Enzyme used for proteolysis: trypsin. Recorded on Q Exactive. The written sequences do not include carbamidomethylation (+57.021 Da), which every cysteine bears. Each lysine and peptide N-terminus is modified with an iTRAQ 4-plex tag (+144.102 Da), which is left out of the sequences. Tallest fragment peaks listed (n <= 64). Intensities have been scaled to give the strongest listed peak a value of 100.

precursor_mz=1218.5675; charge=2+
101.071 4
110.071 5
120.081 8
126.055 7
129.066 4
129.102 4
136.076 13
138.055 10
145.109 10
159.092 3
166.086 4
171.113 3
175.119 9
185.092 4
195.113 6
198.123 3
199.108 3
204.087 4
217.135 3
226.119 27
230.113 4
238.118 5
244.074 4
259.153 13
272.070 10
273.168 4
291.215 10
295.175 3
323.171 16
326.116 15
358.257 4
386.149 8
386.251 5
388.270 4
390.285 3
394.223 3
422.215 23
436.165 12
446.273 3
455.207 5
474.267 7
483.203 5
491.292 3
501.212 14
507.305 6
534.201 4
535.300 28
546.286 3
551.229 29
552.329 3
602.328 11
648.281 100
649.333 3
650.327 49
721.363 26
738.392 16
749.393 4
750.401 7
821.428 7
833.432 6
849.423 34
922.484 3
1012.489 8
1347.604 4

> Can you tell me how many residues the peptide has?
It contains 20 residues.

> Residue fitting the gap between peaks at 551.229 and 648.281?
A gap of 97.052 fits proline (P), residue mass 97.053.

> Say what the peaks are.
y1 166.086, y2 326.116, y4 551.229, y5 648.281, b1 259.153, b2 422.215, b3 535.300, b4 650.327, b5 721.363, b6 849.423, b7 1012.489, b10 1347.604, y3-H2O 436.165, y4-NH3 534.201, a2 394.223, a3 507.305, a6 821.428, internal IG 171.113, internal PP 195.113, internal PQ-CO 198.123, internal TP 199.108, internal PQ 226.119, internal PPQ 323.171, internal PQC 386.149, internal PPQC 483.203, immonium Q 101.071, immonium F 120.081, immonium Y 136.076, tag ion 145.109

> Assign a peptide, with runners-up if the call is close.
NYLDAQYYGDIGIGTPPQCF [99%]

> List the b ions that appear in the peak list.
b1, b2, b3, b4, b5, b6, b7 and b10.

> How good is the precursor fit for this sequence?
The computed m/z is 1218.5686; the error is therefore -0.9 ppm.

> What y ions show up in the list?
y1, y2, y4 and y5.